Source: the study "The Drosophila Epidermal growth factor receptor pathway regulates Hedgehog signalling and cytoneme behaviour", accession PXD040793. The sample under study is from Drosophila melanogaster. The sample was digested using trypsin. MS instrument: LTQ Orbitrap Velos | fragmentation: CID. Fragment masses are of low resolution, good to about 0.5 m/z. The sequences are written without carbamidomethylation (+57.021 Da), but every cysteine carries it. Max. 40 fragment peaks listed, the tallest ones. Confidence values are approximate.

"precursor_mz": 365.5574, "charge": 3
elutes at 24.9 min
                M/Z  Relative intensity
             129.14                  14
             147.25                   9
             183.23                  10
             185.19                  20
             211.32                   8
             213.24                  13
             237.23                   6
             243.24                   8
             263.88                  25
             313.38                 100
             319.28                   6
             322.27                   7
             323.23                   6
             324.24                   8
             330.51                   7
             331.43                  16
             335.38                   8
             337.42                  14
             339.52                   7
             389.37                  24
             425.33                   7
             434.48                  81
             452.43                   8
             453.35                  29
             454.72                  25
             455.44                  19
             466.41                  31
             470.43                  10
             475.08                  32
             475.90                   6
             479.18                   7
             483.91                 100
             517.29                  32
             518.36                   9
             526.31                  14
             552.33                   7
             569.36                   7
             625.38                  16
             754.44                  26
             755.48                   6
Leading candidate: KVLEVHIEK
Confidence: firm
PTMs: none; Elemental formula: C50H87N13O14; Monoisotopic mass: 1093.6495 Da; Precursor mass error: +0.8 ppm; Bonds covered: 7 of 8; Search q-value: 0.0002; Protein's organism: Drosophila melanogaster; Observed mass: 1093.650 Da
Identified fragments: y1-H2O 129.14, y1 147.25, b2-NH3 211.32, y4^2 263.88, y5^2 or a3 313.38, b3-NH3 324.24, y3 389.37, y7-H2O^2 425.33, y7^2 434.48, b4-H2O 452.43, b4 470.43, b8^2 475.08, y8^2 483.91, y4 526.31, b5-NH3 552.33, b5 569.36, y5 625.38, y6 754.44, y6+i 755.48